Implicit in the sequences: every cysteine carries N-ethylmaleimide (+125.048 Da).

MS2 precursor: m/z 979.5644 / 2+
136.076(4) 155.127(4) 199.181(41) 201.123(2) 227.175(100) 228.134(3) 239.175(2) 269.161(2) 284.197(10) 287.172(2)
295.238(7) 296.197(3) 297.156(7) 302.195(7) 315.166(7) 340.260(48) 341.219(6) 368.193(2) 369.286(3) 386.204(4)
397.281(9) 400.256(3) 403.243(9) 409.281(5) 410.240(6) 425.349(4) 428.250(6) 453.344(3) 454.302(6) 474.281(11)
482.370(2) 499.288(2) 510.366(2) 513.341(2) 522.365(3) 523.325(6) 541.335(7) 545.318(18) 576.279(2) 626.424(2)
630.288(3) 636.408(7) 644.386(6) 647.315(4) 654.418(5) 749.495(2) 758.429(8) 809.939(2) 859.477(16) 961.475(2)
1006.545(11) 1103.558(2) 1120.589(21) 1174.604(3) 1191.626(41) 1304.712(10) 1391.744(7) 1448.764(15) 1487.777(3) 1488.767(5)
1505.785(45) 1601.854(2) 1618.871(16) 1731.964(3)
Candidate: ILIIGGSIANFTNVAATFK[+8.0142]
Certainty: confident, 99%
PTMs: a heavy SILAC label on K19
Precursor mass error: +0.7 ppm
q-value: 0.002
Neutral mass: 1957.114 Da
Order not fixed by the main ion series: none
Fragment annotation:
136.076(4) [?] 155.127(4) [y1] 199.181(41) [a2] 201.123(2) [internal-SI] 227.175(100) [b2] 228.134(3) [internal-IGG] 239.175(2) [?] 269.161(2) [?] 284.197(10) [internal-IIG] 287.172(2) [?]
295.238(7) [?] 296.197(3) [?] 297.156(7) [internal-TNV-H2O] 302.195(7) [y2] 315.166(7) [internal-TNV] 340.260(48) [b3] 341.219(6) [internal-IIGG] 368.193(2) [?] 369.286(3) [?] 386.204(4) [internal-SIAN]
397.281(9) [internal-LIIG] 400.256(3) [?] 403.243(9) [y3] 409.281(5) [?] 410.240(6) [?] 425.349(4) [a4] 428.250(6) [?] 453.344(3) [b4] 454.302(6) [?] 474.281(11) [y4]
482.370(2) [a5] 499.288(2) [?] 510.366(2) [b5] 513.341(2) [?] 522.365(3) [?] 523.325(6) [?] 541.335(7) [?] 545.318(18) [y5] 576.279(2) [?] 626.424(2) [a7]
630.288(3) [?] 636.408(7) [b7-H2O] 644.386(6) [y6] 647.315(4) [?] 654.418(5) [b7] 749.495(2) [b8-H2O] 758.429(8) [y7] 809.939(2) [y16++] 859.477(16) [y8] 961.475(2) [?]
1006.545(11) [y9] 1103.558(2) [y10-NH3] 1120.589(21) [y10] 1174.604(3) [y11-NH3] 1191.626(41) [y11] 1304.712(10) [y12] 1391.744(7) [y13] 1448.764(15) [y14] 1487.777(3) [y15-H2O] 1488.767(5) [y15-NH3]
1505.785(45) [y15] 1601.854(2) [y16-NH3] 1618.871(16) [y16] 1731.964(3) [y17]

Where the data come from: Proteins were cut into peptides with trypsin. The measurements used Q Exactive HF as the mass spectrometer and HCD for fragmentation.